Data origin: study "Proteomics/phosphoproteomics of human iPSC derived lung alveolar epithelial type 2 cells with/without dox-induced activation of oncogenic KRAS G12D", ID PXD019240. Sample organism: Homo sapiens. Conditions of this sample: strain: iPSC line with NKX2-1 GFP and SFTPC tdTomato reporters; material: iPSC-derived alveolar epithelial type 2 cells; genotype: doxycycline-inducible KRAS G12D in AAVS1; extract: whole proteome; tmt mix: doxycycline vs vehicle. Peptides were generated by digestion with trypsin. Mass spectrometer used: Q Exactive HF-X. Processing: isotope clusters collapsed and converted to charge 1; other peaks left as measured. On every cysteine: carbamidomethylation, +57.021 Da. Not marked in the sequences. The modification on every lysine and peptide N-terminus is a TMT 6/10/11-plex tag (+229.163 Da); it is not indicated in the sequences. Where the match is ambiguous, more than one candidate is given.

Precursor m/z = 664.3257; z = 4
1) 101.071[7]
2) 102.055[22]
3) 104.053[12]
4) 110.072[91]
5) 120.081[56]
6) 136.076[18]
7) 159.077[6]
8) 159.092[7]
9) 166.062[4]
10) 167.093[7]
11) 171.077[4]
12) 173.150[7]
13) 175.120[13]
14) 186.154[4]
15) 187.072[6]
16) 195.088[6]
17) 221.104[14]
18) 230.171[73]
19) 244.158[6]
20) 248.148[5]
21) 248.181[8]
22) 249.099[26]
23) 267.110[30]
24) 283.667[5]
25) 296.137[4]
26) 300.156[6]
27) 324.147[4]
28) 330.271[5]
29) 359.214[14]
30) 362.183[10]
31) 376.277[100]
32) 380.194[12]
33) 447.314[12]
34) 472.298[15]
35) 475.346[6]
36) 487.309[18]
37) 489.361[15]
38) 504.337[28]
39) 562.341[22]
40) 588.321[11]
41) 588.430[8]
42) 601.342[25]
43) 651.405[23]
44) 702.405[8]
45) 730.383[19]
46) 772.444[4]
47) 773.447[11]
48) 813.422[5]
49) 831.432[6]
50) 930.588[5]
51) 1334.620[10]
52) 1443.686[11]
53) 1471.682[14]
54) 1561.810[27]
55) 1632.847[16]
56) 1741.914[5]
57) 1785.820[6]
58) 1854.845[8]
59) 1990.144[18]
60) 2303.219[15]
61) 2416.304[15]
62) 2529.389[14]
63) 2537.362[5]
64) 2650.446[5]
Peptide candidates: {"ELEETSEETGHWQSMFQK": "firm, 99%"}
Elemental formula: C110[13C]8H178N26[15N]2O39S | Calculated mass: 2653.2736 Da | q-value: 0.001 | Source protein: Cingulin (CGN, Q9P2M7) | Observed mass: 2653.274 Da | Stretches of unproven order: S6-G10, W12-Q13, S14-M15
Matched peaks: 376.277 is y1, 110.072 is imm. H, 230.171 is cleaved tag, 120.081 is imm. F, 504.337 is y2, 601.342 is b3, 651.405 is y3, 102.055 is imm. E, 730.383 is b4, 487.309 is y2-17, 472.298 is b2, 1471.682 is b11, 359.214 is b1, 104.053 is imm. M, 1443.686 is a11, 1334.620 is b10, 1854.845 is b14-18, 159.092 is imm. W, 101.071 is imm. Q, 167.093 is internal-GH-28, 1785.820 is b13, 831.432 is b5, 244.158 is y2-17^2, 195.088 is internal-GH, 159.077 is internal-TG, 813.422 is b5-18, 324.147 is internal-HW, 296.137 is internal-TGH